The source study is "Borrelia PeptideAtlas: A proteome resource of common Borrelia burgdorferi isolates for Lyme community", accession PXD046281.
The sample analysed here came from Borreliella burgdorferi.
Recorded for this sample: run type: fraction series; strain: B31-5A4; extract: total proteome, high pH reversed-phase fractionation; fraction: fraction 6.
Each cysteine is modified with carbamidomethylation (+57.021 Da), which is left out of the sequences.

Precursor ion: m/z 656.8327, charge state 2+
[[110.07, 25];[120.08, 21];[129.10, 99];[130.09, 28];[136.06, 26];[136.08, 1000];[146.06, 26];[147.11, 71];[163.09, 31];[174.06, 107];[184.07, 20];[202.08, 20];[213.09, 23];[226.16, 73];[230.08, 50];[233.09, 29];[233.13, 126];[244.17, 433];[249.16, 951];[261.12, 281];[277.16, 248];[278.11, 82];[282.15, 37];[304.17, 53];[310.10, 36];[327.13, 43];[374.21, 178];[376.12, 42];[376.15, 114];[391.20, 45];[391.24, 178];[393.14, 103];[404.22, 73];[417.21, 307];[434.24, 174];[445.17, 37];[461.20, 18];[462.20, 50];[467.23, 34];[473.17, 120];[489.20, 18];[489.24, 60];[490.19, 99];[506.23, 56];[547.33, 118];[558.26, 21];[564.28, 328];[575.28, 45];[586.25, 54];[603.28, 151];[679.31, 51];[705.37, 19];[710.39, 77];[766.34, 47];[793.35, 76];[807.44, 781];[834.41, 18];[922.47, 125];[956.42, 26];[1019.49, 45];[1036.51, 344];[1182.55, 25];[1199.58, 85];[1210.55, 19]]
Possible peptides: no reliable match
Measured neutral mass: 1311.651 Da